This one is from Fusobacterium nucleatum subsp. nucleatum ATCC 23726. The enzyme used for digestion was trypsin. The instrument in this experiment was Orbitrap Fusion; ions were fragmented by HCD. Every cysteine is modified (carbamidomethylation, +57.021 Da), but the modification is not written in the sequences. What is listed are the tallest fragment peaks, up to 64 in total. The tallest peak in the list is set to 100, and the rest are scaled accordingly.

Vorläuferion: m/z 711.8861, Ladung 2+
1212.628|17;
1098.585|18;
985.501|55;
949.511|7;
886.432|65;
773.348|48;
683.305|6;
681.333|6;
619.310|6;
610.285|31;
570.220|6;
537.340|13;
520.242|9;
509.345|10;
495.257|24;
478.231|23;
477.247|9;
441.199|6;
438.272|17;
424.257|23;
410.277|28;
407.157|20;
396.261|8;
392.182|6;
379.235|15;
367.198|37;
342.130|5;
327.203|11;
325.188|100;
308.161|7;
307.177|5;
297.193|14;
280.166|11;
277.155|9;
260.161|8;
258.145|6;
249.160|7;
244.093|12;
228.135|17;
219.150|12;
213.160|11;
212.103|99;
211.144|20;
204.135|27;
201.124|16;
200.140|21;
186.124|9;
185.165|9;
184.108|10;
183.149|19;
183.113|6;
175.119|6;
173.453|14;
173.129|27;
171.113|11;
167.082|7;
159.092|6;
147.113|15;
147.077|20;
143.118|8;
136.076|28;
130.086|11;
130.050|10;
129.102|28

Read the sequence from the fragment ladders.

The neutral mass of the precursor (m/z 711.8861, 2+) is 1421.758 Da.

Reading the y ions from the C-terminus, with water plus a proton (19.018) as the start:
y1 147.113: +128.095 = K
y2 204.135: +57.022 = G
y3 367.198: +163.063 = Y
y4 495.257: +128.059 = Q
y5 610.285: +115.028 = D
y6 773.348: +163.063 = Y
y7 886.432: +113.084 = L/I
y8 985.501: +99.069 = V
y9 1098.585: +113.084 = L/I
y10 1212.628: +114.043 = N
From the final y ion to the whole peptide (MH+): 210.14 = a gap, perhaps L/I + P

b ladder from the N-terminus, baseline proton = 1.007:
b2 211.144: +210.137 = a gap, perhaps L/I + P
b3 325.188: +114.044 = N
b4 438.272: +113.084 = L/I
b5 537.340: +99.068 = V

The steps fix [210.137]NLVLYDQYGK, where a mass stands for residues that they leave open. L stands for leucine or isoleucine, which have the same mass.

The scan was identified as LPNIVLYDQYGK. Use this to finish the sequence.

210.137 Da is LP, whose residues add up to 210.137.
The peptide's calculated mass is 1421.755 Da.

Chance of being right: 99%
Assignments: 129.102 y1-H2O | 130.086 y1-NH3 | 136.076 imm Y | 147.113 y1 | 183.149 a2 | 184.108 internal PN-CO | 185.165 internal IV-CO | 186.124 y2-H2O | 200.140 internal NI-CO | 204.135 y2 | 211.144 b2 | 212.103 internal PN | 213.160 internal IV | 228.135 internal NI | 244.093 internal DQ | 249.160 internal LY-CO | 277.155 internal LY | 297.193 a3 | 307.177 b3-H2O | 308.161 b3-NH3 | 325.188 b3 | 327.203 internal NIV | 367.198 y3 | 392.182 internal LYD | 407.157 internal YDQ | 410.277 a4 | 424.257 internal PNIV | 438.272 b4 | 477.247 y4-H2O | 478.231 y4-NH3 | 495.257 y4 | 509.345 a5 | 520.242 internal LYDQ | 537.340 b5 | 570.220 internal YDQY | 610.285 y5 | 773.348 y6 | 886.432 y7 | 985.501 y8 | 1098.585 y9 | 1212.628 y10